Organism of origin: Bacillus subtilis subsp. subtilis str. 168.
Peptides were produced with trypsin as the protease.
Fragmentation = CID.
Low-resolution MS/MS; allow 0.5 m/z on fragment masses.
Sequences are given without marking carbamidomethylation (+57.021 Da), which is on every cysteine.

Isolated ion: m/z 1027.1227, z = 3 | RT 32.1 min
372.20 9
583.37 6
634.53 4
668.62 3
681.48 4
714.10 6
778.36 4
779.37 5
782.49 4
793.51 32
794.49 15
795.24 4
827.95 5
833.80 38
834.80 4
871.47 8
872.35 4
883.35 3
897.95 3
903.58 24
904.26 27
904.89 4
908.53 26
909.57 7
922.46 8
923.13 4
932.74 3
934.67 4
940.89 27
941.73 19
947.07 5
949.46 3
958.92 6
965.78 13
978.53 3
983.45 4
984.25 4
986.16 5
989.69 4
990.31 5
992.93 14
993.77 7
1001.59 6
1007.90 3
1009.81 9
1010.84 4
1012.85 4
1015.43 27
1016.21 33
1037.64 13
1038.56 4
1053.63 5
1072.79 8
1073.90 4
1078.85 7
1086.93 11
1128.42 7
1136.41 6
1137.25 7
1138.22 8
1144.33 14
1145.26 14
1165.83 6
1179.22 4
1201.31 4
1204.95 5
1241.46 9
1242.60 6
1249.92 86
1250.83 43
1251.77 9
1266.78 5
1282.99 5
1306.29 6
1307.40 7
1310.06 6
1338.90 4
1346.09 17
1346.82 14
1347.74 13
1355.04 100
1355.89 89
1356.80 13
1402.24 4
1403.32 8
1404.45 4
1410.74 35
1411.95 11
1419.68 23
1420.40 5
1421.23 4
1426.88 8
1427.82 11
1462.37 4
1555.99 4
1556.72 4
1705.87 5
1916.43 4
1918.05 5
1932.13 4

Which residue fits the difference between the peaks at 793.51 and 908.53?
For a gap of 115.02, the match is aspartate (D), with residue mass 115.03.

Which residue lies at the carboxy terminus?
R, that is, arginine.

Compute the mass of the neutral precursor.
The calculation (m/z − 1.00728) × 3 returns 3078.346 Da.

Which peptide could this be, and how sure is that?
NQEPLPKEDVSTWECTKEDCNGWTR (0.99)

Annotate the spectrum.
| m/z | ion |
|---|---|
| 793.51 | y6+ |
| 908.53 | y7+ |
| 1037.64 | y8+ |
| 1165.83 | y9+ |
| 1266.78 | y10+ |
| 1426.88 | y11+ |
| 778.36 | y12++ |
| 965.78 | y15++ |
| 1072.79 | y17++ |
| 1137.25 | y18++ |
| 1201.31 | y19++ |
| 1249.92 | y20++ |
| 833.80 | y20+++ |
| 1306.29 | y21++ |
| 1355.04 | y22++ |
| 903.58 | y22+++ |
| 372.20 | b3+ |
| 1338.90 | b12+ |
| 1086.93 | b18++ |
| 1144.33 | b19++ |
| 940.89 | y23-H2O+++ or y23-NH3+++ |
| 1346.09 | y22-H2O++ or y22-NH3++ |
| 794.49 | y6+ isotope |
| 909.57 | y7+ isotope |
| 1038.56 | y8+ isotope |

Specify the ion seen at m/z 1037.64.
m/z 1037.64 represents y8+, namely the last 8 residues (EDCNGWTR), charge 1+.

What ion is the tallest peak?
m/z 1355.04, ion y22++, the last 22 residues (PLPKEDVSTWECTKEDCNGWTR), charge 2+.

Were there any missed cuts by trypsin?
2 altogether: after K7 and K17.

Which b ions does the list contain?
b3, b12, b18 and b19.